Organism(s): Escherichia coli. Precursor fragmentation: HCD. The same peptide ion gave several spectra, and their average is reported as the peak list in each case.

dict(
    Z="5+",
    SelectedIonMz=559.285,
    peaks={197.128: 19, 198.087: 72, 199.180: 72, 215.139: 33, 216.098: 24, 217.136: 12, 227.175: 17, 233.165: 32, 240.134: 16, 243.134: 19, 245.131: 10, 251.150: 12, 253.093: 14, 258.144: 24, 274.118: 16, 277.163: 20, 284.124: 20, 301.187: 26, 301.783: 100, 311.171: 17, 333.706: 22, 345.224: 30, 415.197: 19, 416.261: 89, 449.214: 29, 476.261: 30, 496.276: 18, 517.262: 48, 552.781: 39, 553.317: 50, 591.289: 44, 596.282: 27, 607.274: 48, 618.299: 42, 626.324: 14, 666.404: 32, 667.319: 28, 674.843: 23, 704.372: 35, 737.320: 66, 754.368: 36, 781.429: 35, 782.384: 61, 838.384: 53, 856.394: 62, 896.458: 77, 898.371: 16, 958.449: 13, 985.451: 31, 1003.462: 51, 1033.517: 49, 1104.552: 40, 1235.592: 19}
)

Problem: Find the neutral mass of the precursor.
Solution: Evaluating 5 × (m/z − 1.00728) gives 2791.389 Da.

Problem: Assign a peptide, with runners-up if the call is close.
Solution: ELSHFANGFLIGSALMAHDDLHAAVR 99%

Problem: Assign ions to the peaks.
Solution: 198.087 = internal GSA-H2O, 199.180 = internal LI-CO, 215.139 = a2, 216.098 = internal GSA, 217.136 = internal LM-CO, 227.175 = internal LI, 240.134 = internal IGS-H2O, 243.134 = b2, 245.131 = internal LM, 251.150 = internal LH, 253.093 = internal HD, 258.144 = internal IGS, 277.163 = y5 2+, 333.706 = y6 2+, 345.224 = y3, 416.261 = y4, 449.214 = b4-H2O, 517.262 = y9 2+, 552.781 = y10 2+, 553.317 = y5, 596.282 = b5-H2O, 618.299 = y11 2+, 666.404 = y6, 667.319 = b6-H2O, 674.843 = y12 2+, 781.429 = y7, 782.384 = y15 2+, 838.384 = b8-H2O, 856.394 = b8, 896.458 = y8, 985.451 = b9-H2O, 1003.462 = b9, 1033.517 = y9, 1104.552 = y10, 1235.592 = y11

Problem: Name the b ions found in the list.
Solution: b2, b8 and b9.

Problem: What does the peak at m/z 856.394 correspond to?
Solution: m/z: 856.394 | Ion: b8 | Description: the first 8 residues (ELSHFANG), charge 1+

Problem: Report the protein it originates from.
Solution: Tryptophan biosynthesis protein TrpCF (trpC, P00909), residues 226 to 251.

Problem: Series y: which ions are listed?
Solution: y3, y4, y5, y6, y7, y8, y9, y10, y11, y12 and y15.